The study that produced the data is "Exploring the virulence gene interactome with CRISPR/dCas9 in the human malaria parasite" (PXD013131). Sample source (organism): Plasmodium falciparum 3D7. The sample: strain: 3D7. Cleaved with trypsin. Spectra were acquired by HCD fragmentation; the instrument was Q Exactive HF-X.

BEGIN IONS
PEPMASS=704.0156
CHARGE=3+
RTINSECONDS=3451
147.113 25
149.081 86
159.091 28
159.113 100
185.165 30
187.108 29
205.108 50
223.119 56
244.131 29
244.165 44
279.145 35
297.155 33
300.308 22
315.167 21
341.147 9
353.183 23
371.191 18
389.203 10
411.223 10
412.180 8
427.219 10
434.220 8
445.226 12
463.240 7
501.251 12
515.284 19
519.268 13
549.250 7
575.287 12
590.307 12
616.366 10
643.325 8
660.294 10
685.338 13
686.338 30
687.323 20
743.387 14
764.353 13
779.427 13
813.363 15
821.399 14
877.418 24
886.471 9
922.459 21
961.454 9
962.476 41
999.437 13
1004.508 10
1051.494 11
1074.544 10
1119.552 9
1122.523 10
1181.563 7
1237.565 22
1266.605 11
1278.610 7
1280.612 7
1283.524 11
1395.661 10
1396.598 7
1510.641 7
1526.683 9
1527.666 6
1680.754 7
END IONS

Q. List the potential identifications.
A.
1. SVGINIMEFDEMSRKEPK (confident)

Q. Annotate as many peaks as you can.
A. 159.11 a2; 244.17 y2; 962.48 y16^2+; 244.13 b3; 187.11 b2; 147.11 y1; 877.42 y14^2+; 1266.61 y10; 1004.51 y8; 1395.66 y11; 1526.68 y12; 1119.55 y9

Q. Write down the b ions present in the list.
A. b2 and b3.